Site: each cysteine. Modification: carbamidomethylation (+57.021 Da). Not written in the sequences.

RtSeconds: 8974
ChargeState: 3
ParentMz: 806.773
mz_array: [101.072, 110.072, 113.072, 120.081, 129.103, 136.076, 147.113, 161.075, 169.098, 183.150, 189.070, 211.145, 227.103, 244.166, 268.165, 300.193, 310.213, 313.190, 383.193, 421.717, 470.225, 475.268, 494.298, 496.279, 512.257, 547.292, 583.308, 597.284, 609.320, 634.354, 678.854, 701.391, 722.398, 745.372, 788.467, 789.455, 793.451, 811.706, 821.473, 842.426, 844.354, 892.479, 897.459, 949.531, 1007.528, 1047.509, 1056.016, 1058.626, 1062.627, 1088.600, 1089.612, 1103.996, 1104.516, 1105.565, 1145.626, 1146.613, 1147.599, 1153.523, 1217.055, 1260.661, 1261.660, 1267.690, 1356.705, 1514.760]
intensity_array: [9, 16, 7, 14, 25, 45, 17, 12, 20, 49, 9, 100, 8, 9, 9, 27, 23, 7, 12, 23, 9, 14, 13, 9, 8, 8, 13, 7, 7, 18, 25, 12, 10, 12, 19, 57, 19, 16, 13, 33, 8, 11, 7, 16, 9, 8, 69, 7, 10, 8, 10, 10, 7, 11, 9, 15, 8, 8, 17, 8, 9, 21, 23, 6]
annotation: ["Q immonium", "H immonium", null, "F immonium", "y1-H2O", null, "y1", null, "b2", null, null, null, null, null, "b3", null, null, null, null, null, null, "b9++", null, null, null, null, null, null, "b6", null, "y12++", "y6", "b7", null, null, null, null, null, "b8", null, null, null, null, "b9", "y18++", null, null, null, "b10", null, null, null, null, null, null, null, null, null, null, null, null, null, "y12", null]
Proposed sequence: PAVHGFIVQLPLDSDKPINTEK (prob. 90%)
Modified residues: none
Formula: C110H176N28O33
Theoretical neutral mass: 2417.2955 Da
Intensity explained: 23%
Backbone bonds with an ion: 10 of 21
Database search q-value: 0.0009

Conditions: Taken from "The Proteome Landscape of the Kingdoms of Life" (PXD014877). Conditions of this sample: organism: Gallus gallus; fraction: high-pH fraction 7. Protease for the digest: trypsin. The instrument was Q Exactive, and the fragmentation method was HCD.